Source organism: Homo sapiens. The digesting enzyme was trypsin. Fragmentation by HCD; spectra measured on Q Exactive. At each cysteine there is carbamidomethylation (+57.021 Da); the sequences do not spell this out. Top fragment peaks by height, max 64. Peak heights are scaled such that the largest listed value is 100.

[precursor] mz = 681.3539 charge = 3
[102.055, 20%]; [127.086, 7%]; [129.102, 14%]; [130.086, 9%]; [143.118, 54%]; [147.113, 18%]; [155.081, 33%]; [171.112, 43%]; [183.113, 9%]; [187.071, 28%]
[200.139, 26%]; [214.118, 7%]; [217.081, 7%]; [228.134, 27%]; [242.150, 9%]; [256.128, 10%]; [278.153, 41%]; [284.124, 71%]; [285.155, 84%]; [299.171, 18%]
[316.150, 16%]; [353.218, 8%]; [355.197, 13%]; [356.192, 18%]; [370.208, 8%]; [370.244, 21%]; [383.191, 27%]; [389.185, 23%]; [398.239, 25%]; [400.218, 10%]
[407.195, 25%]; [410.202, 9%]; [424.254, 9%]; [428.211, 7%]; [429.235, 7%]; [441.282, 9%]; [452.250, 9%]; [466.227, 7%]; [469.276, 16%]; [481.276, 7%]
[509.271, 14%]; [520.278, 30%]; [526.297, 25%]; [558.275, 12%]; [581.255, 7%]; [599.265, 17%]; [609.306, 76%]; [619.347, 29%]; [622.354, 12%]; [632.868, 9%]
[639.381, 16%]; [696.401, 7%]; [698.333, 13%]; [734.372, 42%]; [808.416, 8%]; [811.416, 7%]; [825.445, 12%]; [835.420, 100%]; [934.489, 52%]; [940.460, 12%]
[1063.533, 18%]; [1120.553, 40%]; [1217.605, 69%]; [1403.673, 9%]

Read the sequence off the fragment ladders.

Precursor m/z 681.3539 at 3+ works out to 2041.040 Da neutral mass.

y series (read from the C-terminus; start 19.018, water plus a proton):
y1 147.113: +128.095 = K
y2 278.153: +131.040 = M
y3 407.195: +129.042 = E
y4 520.278: +113.083 = L/I
y5 619.347: +99.069 = V
y6 734.372: +115.025 = D
y7 835.420: +101.048 = T
y8 934.489: +99.069 = V
y9 1063.533: +129.044 = E
y10 1120.553: +57.020 = G
y11 1217.605: +97.052 = P
y(n) 1403.673: +186.068 = a gap that fits W, or A + D, or E + G (order open)
Spacing between the final y ion and MH+: 638.37 = a stretch of undetermined residues

b ladder, read from the N-terminal end, beginning with a proton (1.007):
b2 171.112: +170.105 = a gap that fits A + V, or G + L/I (order open)
b3 285.155: +114.043 = N
b4 398.239: +113.084 = L/I
b5 469.276: +71.037 = A
b6 526.297: +57.021 = G
b7 639.381: +113.084 = L/I
b8 696.401: +57.020 = G
b9 825.445: +129.044 = E

From these steps alone: <gap 170.105>NLAGLGEPGEVTDVLEMK. L stands for leucine or isoleucine, which have the same mass.

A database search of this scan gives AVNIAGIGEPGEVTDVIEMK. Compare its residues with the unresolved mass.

Gap 170.105 -> AV (170.106)
Whole peptide: calculated 2041.040 Da, measured 2041.040.

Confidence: 0.99
Marked peaks: y7 at 835.420, b3 at 285.155, y11++ at 609.306, internal GEP at 284.124, y11 at 1217.605, a2 at 143.118, y8 at 934.489, b2 at 171.112, y6 at 734.372, y2 at 278.153, y10 at 1120.553, internal PG at 155.081, y4 at 520.278, y5 at 619.347, internal GE at 187.071, internal NI at 228.134, internal PGEV at 383.191, internal NI-CO at 200.139, b6 at 526.297, y3 at 407.195, b4 at 398.239, y3-H2O at 389.185, a4 at 370.244, imm E at 102.055, y1 at 147.113, y9 at 1063.533, internal NIA at 299.171, internal NIAG at 356.192, internal PGEVTD at 599.265, b5 at 469.276, internal VTD at 316.150, b7 at 639.381, b6-NH3 at 509.271, y1-H2O at 129.102, b9 at 825.445, b7-NH3 at 622.354, internal IAG at 242.150, a5 at 441.282, y13 at 1403.673, b5-NH3 at 452.250, y1-NH3 at 130.086, b9-NH3 at 808.416, internal PG-CO at 127.086, b8 at 696.401, internal TD at 217.081, internal VN at 214.118, internal TDVI at 429.235